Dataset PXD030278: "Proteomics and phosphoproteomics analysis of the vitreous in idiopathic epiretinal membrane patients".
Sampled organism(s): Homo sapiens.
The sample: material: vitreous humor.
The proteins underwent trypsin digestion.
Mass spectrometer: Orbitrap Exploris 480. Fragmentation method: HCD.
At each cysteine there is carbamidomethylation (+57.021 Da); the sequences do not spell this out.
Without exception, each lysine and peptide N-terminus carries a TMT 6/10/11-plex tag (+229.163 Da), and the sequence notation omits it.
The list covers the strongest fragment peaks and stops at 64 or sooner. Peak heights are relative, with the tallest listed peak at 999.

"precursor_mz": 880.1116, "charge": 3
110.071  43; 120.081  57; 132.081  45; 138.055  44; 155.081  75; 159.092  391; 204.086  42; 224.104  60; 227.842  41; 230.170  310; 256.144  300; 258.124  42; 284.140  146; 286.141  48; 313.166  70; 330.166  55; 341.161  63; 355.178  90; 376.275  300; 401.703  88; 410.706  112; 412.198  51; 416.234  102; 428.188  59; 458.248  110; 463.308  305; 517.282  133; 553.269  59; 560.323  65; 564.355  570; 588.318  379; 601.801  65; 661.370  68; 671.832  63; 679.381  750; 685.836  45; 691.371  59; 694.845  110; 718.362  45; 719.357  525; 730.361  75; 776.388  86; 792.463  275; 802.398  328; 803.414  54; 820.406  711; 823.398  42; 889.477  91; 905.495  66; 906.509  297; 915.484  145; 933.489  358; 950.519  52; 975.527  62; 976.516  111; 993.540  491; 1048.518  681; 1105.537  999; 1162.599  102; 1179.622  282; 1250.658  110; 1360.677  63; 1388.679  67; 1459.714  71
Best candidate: GETAMTIN(+0.98)GPWAWSNIDTSK
Chance of being right: 99%
Alternatives: none
Calculated mass: 2637.3150 Da | Bonds covered: 17 of 19 | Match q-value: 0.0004 | From protein: Maltose/maltodextrin-binding periplasmic protein (malE, P0AEX9) | Position in protein: 246-265 | Taxon: Escherichia coli
Ion assignments: 155.081: internal GP | 159.092: immonium W | 230.170: cleaved tag | 256.144: internal PW-CO | 258.124: internal WA | 284.140: internal PW | 286.141: internal IN(+0.98)G | 330.166: internal TIN(+0.98) | 341.161: internal GPW | 355.178: internal PWA | 376.275: y_1 | 412.198: internal GPWA | 416.234: b_2 | 463.308: y_2 | 517.282: b_3 | 560.323: a_4 | 564.355: y_3 | 588.318: b_4 | 661.370: y_4-H2O | 679.381: y_4 | 719.357: b_5 | 792.463: y_5 | 802.398: b_6-H2O | 820.406: b_6 | 889.477: y_6-NH3 | 905.495: a_7 | 906.509: y_6 | 915.484: b_7-H2O | 933.489: b_7 | 975.527: y_7-H2O | 976.516: y_7-NH3 | 993.540: y_7 | 1048.518: b_8 | 1105.537: b_9 | 1162.599: y_8-NH3 | 1179.622: y_8 | 1250.658: y_9 | 1360.677: a_11 | 1388.679: b_11 | 1459.714: b_12